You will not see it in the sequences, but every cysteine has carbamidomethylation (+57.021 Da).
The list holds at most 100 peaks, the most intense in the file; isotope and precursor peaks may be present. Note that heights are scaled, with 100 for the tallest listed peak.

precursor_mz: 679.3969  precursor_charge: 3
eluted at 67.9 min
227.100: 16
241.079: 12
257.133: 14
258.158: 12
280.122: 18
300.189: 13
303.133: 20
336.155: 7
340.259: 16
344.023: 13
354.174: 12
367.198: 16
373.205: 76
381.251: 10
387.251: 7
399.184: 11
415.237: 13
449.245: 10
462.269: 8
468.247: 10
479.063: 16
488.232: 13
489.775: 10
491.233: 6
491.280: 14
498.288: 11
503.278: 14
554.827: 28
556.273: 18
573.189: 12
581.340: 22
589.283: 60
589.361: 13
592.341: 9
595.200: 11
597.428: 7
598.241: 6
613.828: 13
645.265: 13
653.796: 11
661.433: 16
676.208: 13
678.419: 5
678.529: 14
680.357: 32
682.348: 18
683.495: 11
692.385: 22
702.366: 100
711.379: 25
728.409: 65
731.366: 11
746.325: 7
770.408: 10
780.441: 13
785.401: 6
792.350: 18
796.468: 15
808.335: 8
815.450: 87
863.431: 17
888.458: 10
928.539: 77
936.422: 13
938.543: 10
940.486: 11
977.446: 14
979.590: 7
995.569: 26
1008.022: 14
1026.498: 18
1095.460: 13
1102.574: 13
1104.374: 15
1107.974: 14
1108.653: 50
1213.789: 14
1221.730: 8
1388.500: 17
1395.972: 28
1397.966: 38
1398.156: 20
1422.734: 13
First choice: KNPQLFPLGLLLITDPEK
Confidence: 0.99
Modifications: none | Calculated mass: 2035.1718 Da | Precursor mass error: -1.4 ppm | Intensity explained: 46% | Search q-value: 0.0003 | Measured neutral mass: 2035.169 Da | Stretches of unproven order: K1-L5, P7-L8, P16-K18
Peak annotations:
227.10 internal PE
340.26 internal LLL
373.21 y3
381.25 internal PLGL
415.24 internal FPLG
488.23 y4
489.78 b9-NH3++
498.29 b9++
554.83 b10++
581.34 b5
589.28 y5
702.37 y6
711.38 b6-NH3
728.41 b6
815.45 y7
928.54 y8
938.54 b8
995.57 b9
1108.65 b10
1221.73 b11

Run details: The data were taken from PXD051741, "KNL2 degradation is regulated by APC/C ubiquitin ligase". Origin (species): Arabidopsis thaliana. The sample: extract: IgG bead affinity purification, in-gel tryptic digest. Digestion protease: trypsin. The mass spectrometer was maXis.